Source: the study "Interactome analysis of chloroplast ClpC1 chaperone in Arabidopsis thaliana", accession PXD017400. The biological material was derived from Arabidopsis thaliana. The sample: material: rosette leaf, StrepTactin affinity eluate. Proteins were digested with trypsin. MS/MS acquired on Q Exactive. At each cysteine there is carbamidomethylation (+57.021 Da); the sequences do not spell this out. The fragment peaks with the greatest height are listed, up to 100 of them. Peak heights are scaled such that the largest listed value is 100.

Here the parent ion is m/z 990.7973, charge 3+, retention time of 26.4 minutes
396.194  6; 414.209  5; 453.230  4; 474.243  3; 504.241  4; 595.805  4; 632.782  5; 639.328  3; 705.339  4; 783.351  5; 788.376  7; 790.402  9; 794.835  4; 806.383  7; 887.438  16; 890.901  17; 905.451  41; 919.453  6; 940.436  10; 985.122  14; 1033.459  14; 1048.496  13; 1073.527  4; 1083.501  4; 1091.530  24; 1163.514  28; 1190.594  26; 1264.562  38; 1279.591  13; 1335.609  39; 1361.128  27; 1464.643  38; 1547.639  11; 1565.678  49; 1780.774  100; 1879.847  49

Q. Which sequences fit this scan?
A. HLYSGFTVWVSQTEATDEESAKEEAR, probability 99%

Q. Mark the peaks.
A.
- 1780.774: y16
- 1565.678: y14
- 1879.847: y17
- 905.451: b8
- 1335.609: y12
- 1264.562: y11
- 1464.643: y13
- 1163.514: y10
- 1190.594: b10
- 1091.530: b9
- 890.901: y16^2
- 887.438: b8-H2O
- 985.122: precursor-NH3^3
- 1033.459: y18^2
- 1048.496: y9
- 940.436: y17^2
- 790.402: y7
- 806.383: b7
- 788.376: b7-H2O
- 919.453: y8
- 783.351: y14^2
- 632.782: y11^2
- 414.209: b3
- 705.339: b6
- 1073.527: b9-H2O
- 453.230: b8^2
- 595.805: b10^2
- 504.241: y4
- 639.328: b11^2